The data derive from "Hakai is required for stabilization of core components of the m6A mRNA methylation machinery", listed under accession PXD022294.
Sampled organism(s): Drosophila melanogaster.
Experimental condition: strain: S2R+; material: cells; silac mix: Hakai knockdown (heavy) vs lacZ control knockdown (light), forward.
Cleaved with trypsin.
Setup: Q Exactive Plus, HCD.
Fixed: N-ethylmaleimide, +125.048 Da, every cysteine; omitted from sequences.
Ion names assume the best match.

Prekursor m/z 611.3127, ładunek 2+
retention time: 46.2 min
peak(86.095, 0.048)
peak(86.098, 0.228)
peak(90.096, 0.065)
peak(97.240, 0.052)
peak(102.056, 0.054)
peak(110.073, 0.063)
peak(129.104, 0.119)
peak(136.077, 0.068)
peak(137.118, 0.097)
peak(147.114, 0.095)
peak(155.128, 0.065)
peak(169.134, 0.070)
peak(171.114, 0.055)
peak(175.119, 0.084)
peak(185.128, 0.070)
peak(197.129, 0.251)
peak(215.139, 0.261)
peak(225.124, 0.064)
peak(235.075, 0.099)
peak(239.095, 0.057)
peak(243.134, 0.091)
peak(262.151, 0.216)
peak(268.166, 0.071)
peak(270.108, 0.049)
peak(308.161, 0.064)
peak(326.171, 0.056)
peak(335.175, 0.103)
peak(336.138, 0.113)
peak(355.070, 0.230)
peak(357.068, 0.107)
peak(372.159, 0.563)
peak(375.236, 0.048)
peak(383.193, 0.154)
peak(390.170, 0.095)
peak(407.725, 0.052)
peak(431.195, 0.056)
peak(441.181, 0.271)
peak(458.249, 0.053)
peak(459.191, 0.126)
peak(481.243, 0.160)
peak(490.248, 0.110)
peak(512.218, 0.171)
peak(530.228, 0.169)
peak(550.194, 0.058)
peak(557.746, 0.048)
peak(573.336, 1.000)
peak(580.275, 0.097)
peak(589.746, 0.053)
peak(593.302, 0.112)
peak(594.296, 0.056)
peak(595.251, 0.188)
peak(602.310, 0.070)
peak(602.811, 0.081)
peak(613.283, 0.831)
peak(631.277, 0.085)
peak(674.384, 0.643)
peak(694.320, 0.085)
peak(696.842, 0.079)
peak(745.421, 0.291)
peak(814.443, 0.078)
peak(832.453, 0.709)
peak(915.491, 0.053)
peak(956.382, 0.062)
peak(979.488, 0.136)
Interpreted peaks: 175.12 [y1 +R], 262.15 [y2 +S], 375.24 [y3 +I], 573.34 [y5 +PT], 674.38 [y6 +T], 745.42 [y7 +A], 832.45 [y8 +S], 979.49 [y9 +M[Oxidation]], 490.25 [y9^2+], 243.13 [b2 +EL], 390.17 [b3 +M[Oxidation]], 814.44 [y8-18], 407.73 [y8-18^2+], 915.49 [y9-64], 458.25 [y9-64^2+], 481.24 [y9-18^2+], 225.12 [b2-18], 326.17 [b3-64], 372.16 [b3-18], 459.19 [b4-18], 530.23 [b5-18], 631.28 [b6-18], 102.06 [a1], 215.14 [a2], 602.31 [precursor-18^2+], 235.08 [internal M[Oxidation]S], 86.10 [Imm-L/I], 602.81 [precursor-18^2+ 13C]
Best hit: ELM[Oxidation]SATPTISR (prob. 99%)
Molecular formula: C50H88N14O19S; Monoisotopic mass: 1220.6071 Da; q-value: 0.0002; Source protein: LD46723p (Lmpt, Q9VVB5); Stretches of unproven order: E1-L2, P7-T8